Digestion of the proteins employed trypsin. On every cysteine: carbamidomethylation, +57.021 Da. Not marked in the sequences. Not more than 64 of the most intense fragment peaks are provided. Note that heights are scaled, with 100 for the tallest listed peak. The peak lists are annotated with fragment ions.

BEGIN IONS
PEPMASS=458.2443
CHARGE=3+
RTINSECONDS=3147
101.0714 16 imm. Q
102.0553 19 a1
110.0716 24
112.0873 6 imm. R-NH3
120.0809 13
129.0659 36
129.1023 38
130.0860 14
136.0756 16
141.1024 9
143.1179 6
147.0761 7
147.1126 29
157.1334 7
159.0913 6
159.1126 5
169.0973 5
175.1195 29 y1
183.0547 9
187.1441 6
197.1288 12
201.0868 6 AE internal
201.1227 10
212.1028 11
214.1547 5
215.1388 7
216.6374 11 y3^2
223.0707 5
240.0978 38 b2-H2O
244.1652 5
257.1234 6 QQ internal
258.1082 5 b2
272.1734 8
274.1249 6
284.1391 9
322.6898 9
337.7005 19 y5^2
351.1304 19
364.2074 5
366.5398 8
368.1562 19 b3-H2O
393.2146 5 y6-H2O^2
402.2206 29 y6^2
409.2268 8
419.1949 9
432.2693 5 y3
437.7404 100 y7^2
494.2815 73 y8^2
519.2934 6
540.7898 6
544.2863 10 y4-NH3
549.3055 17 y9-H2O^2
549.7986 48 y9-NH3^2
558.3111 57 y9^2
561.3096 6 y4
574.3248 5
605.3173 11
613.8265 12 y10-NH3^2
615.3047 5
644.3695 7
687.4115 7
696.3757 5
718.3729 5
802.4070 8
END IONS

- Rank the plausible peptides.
  EQQLAEIETRR
Probability correct: 99%